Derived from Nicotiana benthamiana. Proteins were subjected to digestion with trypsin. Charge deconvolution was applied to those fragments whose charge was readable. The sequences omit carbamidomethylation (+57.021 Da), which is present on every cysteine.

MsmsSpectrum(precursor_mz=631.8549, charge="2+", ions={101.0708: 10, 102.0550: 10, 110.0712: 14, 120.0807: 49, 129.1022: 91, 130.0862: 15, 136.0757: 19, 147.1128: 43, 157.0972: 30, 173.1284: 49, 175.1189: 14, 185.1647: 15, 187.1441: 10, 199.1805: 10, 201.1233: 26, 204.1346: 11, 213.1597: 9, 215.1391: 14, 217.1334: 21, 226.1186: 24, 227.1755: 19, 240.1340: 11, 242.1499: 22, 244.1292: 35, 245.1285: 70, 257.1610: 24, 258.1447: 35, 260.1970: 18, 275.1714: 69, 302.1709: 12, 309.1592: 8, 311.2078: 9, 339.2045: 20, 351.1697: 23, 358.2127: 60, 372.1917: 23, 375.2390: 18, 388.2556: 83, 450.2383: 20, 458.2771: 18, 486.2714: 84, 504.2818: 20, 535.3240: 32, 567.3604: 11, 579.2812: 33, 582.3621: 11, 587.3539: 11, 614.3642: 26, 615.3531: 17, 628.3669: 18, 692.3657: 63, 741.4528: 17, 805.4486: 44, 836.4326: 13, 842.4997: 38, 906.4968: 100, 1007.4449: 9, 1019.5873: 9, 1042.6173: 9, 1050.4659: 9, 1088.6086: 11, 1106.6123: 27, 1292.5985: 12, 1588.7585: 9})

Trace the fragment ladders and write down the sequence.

At charge 2+, a precursor m/z of 631.8549 gives a neutral mass of 1261.695 Da.

Stepping through the y ions from the C-terminus, beginning from water plus a proton (19.018):
y1 147.1128: +128.0950 = K
y2 204.1346: +57.0218 = G
y3 351.1697: +147.0351 = M(+15.99)
y4 450.2383: +99.0686 = V
y5 579.2812: +129.0429 = E
y6 692.3657: +113.0845 = L/I
y7 805.4486: +113.0829 = L/I
y8 906.4968: +101.0482 = T
y9 1019.5873: +113.0905 = L/I
y10 1106.6123: +87.0250 = S
Final y -> MH+: 156.09 = possibly R, or G + V (order not shown)

The b series goes from the N-terminus, and its starting value is a proton (1.007):
b 157.0972: +156.0899 = possibly R, or G + V (order not shown)
b 244.1292: +87.0320 = S

Sequence with mass gaps: <156.0899>SLTLLEVM[Oxidation]GK. Leu and Ile weigh the same, so both are written L.

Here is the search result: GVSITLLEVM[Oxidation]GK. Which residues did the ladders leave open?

156.0899: GV, 156.090 by calculation
The peptide's calculated mass is 1261.695 Da.

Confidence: 0.99
Peaks accounted for:
102.0550,imm(E)
129.1022,a2
130.0862,y1-NH3
147.1128,y1
157.0972,b2
204.1346,y2
226.1186,b3-H2O
244.1292,b3
302.1709,SIT internal
339.2045,b4-H2O
351.1697,y3
450.2383,y4
579.2812,y5
628.3669,y6-CH4SO
692.3657,y6
741.4528,y7-CH4SO
805.4486,y7
842.4997,y8-CH4SO
906.4968,y8
1019.5873,y9
1042.6173,y10-CH4SO
1088.6086,y10-H2O
1106.6123,y10